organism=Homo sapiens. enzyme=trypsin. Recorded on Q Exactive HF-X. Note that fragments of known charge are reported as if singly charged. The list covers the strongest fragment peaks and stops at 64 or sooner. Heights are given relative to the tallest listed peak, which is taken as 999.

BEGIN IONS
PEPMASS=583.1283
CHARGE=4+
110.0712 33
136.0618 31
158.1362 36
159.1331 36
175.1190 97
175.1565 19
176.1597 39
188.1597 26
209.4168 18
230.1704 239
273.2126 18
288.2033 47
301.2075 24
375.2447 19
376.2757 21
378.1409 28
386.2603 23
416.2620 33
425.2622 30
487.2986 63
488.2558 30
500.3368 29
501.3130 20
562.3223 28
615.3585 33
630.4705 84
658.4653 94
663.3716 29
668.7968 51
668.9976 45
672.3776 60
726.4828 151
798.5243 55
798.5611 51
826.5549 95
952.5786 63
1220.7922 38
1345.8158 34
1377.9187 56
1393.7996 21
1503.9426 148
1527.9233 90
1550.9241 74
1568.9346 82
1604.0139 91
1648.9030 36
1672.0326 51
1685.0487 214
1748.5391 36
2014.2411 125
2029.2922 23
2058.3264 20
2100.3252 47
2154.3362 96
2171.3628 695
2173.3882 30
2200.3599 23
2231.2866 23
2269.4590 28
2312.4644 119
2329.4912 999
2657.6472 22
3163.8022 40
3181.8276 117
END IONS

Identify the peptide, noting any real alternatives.
[+229.1629]-AK[+229.1629]PAPPK[+229.1629]PEPK[+229.1629]PR (very strong)

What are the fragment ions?
175.1190 [y1], 230.1704 [tag ion], 273.2126 [a1], 301.2075 [b1], 630.4705 [a2], 658.4653 [b2], 726.4828 [y4], 798.5611 [a4], 826.5549 [b4], 952.5786 [y6], 1377.9187 [b7], 1503.9426 [y9], 1604.0139 [b9], 1672.0326 [y11], 2029.2922 [y12], 2058.3264 [b11], 2329.4912 [prec]

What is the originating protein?
High mobility group nucleosome-binding domain-containing protein 3 (HMGN3, Q15651), residues 32 to 44.